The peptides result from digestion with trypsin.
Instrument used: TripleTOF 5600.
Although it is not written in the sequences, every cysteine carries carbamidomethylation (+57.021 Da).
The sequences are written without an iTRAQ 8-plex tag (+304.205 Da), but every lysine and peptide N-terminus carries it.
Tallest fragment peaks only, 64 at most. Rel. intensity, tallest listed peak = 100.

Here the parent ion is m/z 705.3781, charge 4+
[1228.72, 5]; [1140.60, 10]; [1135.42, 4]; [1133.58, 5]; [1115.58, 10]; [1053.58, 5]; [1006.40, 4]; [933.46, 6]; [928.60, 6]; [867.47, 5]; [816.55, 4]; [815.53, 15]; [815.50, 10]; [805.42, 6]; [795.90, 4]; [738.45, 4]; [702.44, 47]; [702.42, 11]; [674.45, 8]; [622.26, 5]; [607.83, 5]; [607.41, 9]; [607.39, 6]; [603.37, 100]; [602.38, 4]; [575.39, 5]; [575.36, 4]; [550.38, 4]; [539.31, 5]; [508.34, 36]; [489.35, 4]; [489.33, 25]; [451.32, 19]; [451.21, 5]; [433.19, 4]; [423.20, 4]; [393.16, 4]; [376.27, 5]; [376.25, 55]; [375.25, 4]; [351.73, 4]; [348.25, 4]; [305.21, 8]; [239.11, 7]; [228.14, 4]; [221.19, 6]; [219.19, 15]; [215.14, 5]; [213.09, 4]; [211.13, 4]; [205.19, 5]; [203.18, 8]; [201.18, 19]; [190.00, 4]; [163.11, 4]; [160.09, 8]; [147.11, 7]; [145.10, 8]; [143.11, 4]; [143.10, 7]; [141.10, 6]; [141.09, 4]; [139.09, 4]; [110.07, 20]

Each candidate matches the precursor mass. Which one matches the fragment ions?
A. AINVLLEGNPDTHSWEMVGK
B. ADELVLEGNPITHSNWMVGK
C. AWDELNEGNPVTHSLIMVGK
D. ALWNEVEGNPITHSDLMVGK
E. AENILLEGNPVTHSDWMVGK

AINVLLEGNPDTHSWEMVGK (A).

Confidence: very strong, 99%
Assigned peaks: 603.37: b3, 376.25: b1, 702.44: b4, 508.34: y2, 489.33: b2, 110.07: imm(H), 451.32: y1, 815.53: b5, 1140.60: y7, 607.41: y3, 674.45: a4, 305.21: tag ion, 239.11: internal-TH, 928.60: b6, 1228.72: b9, 1053.58: y6, 213.09: internal-PD, 795.90: y11++, 738.45: y4, 228.14: internal-IN, 348.25: a1